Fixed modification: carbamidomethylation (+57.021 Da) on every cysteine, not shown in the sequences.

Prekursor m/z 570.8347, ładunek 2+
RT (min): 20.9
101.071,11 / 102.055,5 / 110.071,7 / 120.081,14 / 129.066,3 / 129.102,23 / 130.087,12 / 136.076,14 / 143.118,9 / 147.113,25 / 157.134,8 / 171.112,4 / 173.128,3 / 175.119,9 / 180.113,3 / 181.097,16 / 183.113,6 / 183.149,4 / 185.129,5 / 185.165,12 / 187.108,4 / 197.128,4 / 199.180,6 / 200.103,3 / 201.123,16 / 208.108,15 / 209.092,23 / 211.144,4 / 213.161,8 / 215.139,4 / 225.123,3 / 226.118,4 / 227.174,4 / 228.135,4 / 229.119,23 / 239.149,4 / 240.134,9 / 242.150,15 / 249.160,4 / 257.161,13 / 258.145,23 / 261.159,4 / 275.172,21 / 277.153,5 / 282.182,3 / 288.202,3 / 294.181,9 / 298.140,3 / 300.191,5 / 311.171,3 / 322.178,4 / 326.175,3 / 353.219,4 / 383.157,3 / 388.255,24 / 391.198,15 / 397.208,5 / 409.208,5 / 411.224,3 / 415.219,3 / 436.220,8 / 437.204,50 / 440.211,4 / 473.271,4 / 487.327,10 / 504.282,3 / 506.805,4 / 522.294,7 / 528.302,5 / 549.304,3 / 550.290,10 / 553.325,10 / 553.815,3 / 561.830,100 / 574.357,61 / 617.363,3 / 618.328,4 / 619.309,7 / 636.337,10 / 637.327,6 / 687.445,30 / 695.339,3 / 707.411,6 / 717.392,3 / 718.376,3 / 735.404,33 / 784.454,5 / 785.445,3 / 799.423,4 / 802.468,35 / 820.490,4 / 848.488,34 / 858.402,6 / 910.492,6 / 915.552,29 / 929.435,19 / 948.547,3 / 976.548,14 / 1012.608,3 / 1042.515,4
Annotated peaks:
y1 +K 147.113
y2 +Q 275.172
y3 +L 388.255
y4 +V 487.327
y5 +S 574.357
y6 +I 687.445
y7 +D 802.468
y8 +L 915.552
y9 +P 1012.608
y9++ 506.805
b2 +QP 226.118
y1-H2O 129.102
y1-NH3 130.087
y2-H2O 257.161
y2-NH3 258.145
y7-H2O 784.454
y7-NH3 785.445
b2-H2O 208.108
b2-NH3 209.092
b3-NH3 322.178
b4-H2O 436.220
b4-NH3 437.204
b5-H2O 549.304
b5-NH3 550.290
b6-H2O 636.337
b6-NH3 637.327
b7-H2O 735.404
b8-H2O 848.488
b9-H2O 976.548
a1 101.071
precursor-H2O++ 561.830
int. IS-CO 173.128
int. IS-H2O 183.113
int. PL-CO 183.149
int. VL-CO 185.165
int. SV 187.108
int. IS 201.123
int. PL 211.144
int. VL 213.161
int. LD 229.119
int. LQ 242.150
int. ISV-H2O 282.182
int. ISV 300.191
int. DISV 415.219
Peptide call: QPLDISVLQK
Confidence: 99%
Other contenders: none found
Mods: none | Elemental formula: C51H89N13O16 | Calculated monoisotopic mass: 1139.6550 Da | Precursor error: -0.2 ppm | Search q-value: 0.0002 | Measured neutral mass: 1139.655 Da | Order not fixed by the main ion series: none

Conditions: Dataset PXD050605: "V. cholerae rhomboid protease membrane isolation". Species sampled: Vibrio cholerae O1 biovar El Tor str. N16961. Experimental condition: strain: N16961; material: membrane fraction; fraction: gel band 10. Proteolysis was carried out with trypsin. Source instrument: Orbitrap Fusion Lumos.